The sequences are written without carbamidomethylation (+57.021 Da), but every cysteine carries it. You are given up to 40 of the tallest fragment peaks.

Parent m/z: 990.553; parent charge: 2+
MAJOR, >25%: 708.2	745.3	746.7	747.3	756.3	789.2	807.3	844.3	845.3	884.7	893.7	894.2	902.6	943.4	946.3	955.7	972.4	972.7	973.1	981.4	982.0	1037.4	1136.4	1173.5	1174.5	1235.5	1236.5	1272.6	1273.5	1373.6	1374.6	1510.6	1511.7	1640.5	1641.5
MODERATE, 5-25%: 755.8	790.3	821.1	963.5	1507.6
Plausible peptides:
1) IQVEHTVTEVVTGIDIVK 90%
Modified residues: none | Intensity explained: 62% | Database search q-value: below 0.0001 | Observed mass: 1979.091 Da | Residues whose order the peaks leave open: I1-E4, T8-E9, T12-K18
Fragment matches: y11 (1173.5), y13 (1373.6), y11 isotope (1174.5), y12 (1272.6), b11 (1235.5), y7 (745.3), y8 (844.3), b7 (807.3), b10 (1136.4), y13 isotope (1374.6), y12 isotope (1273.5), y9 (943.4), p-H2O 2+ (981.4), b7-H2O (789.2), y14 isotope (1511.7), b6 (708.2), b11 isotope (1236.5), y14-H2O 2+ (746.7), b9 (1037.4), y14 (1510.6), y8 isotope (845.3), y14 2+ (756.3)

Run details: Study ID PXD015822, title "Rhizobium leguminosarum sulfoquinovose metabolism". This one is from Rhizobium cf. leguminosarum. The study examines how Rhizobium leguminosarum metabolises sulfoquinovose by comparing whole-cell proteomes of cultures grown with and without sulfoquinovose. Five biological replicates per growth condition were analysed by label-free quantification. Enzymatic digestion was performed using trypsin. The measurements used LTQ Orbitrap Elite as the mass spectrometer and CID for fragmentation. Expect fragment mass errors of up to 0.5 m/z.